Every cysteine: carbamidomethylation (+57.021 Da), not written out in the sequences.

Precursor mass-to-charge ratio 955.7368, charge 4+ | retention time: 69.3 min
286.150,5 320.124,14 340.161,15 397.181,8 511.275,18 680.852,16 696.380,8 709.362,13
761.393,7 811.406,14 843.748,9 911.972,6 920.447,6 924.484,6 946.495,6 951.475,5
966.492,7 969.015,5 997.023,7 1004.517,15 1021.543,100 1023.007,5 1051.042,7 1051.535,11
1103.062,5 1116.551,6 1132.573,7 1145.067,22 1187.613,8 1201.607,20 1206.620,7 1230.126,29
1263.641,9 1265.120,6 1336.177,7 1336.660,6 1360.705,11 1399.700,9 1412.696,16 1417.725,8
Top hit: GDFFPPERPQQLPHGLGGIGMGLGPGGQPIDANHLNK selected as M+1, probable
PTMs: none | Formula: C170H260N50O49S | Intensity explained: 79% | Bonds covered: 13 of 36 | Protein: Heterogeneous nuclear ribonucleoprotein M (HNRNPM, P52272) | Position in protein: 286-322 | Organism: Homo sapiens | Precursor neutral mass: 3818.918 Da (M+1 peak) | Order not shown by the fragments: G1-F3, F4-L12, P13-G20, G27-Q28, A32-K37
Annotated peaks:
* 286.150 = internal-ER
* 320.124 = b3
* 340.161 = internal-PGGQ
* 511.275 = y9++
* 680.852 = y13++
* 696.380 = y6
* 709.362 = y14++
* 811.406 = y7
* 924.484 = y8
* 1004.517 = y9-NH3
* 1021.543 = y9
* 1051.042 = b20++
* 1051.535 = b20++ isotope
* 1116.551 = b21++
* 1132.573 = y10-NH3
* 1145.067 = b22++
* 1201.607 = b23++
* 1206.620 = y11
* 1230.126 = b24++
* 1263.641 = y12
* 1360.705 = y13
* 1399.700 = b28++
* 1412.696 = b12
* 1417.725 = y14

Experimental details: The sample analysed here came from Homo sapiens. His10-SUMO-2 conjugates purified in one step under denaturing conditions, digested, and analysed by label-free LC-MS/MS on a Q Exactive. Recorded for this sample: strain: U2OS; treatment: hydroxyurea; time: 24 h; extract: His10-SUMO-2 conjugate purification (denaturing). The digest was prepared with trypsin. Fragmentation | HCD.